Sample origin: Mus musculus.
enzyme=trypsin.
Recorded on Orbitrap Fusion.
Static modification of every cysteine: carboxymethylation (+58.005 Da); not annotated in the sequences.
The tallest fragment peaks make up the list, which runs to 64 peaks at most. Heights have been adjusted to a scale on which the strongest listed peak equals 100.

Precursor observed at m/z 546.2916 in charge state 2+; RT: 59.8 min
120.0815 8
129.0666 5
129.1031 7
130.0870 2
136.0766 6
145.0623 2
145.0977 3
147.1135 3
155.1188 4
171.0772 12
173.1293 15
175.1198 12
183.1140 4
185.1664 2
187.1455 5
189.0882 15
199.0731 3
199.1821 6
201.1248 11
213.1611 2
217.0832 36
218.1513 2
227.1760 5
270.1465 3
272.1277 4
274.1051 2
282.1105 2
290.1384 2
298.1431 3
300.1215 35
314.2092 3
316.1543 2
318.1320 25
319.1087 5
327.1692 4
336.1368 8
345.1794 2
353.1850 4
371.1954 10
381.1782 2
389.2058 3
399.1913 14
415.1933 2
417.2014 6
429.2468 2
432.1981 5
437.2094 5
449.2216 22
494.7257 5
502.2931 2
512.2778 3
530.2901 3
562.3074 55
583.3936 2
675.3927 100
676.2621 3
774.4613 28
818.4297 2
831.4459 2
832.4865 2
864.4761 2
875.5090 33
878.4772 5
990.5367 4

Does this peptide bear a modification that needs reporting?
None.

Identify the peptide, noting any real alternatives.
* TDTVIILCR	almost certain, 99%

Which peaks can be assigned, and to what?
y5	675.3927
y4	562.3074
b2	217.0832
b3-H2O	300.1215
y7	875.5090
y6	774.4613
b3	318.1320
y3	449.2216
a2	189.0882
int(TV-CO)	173.1293
b4-H2O	399.1913
y1	175.1198
int(TV)	201.1248
y2	336.1368
int(II-CO)	199.1821
b4	417.2014
y3-NH3	432.1981
int(II)	227.1760
y2-NH3	319.1087
int(TV-H2O)	183.1140
y8	990.5367
a4	389.2058
int(TVI)	314.2092
int(DTV-H2O)	298.1431
b2-H2O	199.0731
b5-H2O	512.2778
b5	530.2901
int(VI)	213.1611
int(VI-CO)	185.1664
int(DTV)	316.1543
a5	502.2931
a3	290.1384

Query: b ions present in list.
b2, b3, b4 and b5.

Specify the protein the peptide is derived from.
Calcyclin-binding protein (Cacybp, Q9CXW3), residues 148 to 156.

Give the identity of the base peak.
m/z: 675.3927 | Ion: y5 | Description: the last 5 residues (IILCR), charge 1+